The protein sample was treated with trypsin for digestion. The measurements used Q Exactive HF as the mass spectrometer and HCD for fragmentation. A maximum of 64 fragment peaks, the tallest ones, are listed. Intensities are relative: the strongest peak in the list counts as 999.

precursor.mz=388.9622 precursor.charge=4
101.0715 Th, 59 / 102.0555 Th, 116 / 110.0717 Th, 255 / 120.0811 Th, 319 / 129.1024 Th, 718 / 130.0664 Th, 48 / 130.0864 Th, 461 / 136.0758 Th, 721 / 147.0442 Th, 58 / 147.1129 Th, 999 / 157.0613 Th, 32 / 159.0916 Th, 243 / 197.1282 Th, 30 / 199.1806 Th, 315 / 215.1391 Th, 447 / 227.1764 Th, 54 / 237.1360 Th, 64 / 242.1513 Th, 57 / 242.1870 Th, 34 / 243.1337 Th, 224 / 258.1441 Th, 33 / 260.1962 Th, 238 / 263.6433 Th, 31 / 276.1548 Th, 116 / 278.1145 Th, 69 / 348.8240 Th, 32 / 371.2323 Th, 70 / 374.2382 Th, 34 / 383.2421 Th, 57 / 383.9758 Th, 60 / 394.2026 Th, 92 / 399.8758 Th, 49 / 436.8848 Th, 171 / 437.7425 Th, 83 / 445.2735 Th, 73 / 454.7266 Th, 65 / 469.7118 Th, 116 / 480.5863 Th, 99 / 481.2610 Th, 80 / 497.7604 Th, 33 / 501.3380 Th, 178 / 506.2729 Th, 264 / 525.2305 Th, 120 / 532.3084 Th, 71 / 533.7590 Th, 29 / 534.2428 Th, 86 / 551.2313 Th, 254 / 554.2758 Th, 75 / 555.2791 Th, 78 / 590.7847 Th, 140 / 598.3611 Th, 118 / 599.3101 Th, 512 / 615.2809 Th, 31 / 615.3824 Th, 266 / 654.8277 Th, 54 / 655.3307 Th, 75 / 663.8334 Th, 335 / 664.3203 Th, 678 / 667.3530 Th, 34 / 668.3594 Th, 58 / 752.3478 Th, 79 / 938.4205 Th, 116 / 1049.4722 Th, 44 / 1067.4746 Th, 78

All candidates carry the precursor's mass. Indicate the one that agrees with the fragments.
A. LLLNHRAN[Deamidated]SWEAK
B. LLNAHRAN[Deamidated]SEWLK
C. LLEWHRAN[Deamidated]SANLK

Option: C; peptide: LLEWHRAN[Deamidated]SANLK. Compare the matched b and y ions: 5 for A, 6 for B and 12 for C.

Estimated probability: 0.95
Peaks accounted for:
- 147.1129: y1
- 260.1962: y2
- 374.2382: y3
- 445.2735: y4
- 532.3084: y5
- 437.7425: y8^2+
- 506.2729: y9^2+
- 599.3101: y10^2+
- 399.8758: y10^3+
- 663.8334: y11^2+
- 480.5863: y12^3+
- 227.1764: b2
- 129.1024: y1-H2O
- 130.0864: y1-NH3
- 242.1870: y2-H2O
- 258.1441: y5-NH3^2+
- 497.7604: y9-NH3^2+
- 654.8277: y11-H2O^2+
- 655.3307: y11-NH3^2+
- 199.1806: a2
- 215.1391: internal-LE-CO
- 243.1337: internal-LE
- 102.0555: Imm-E
- 110.0717: Imm-H
- 159.0916: Imm-W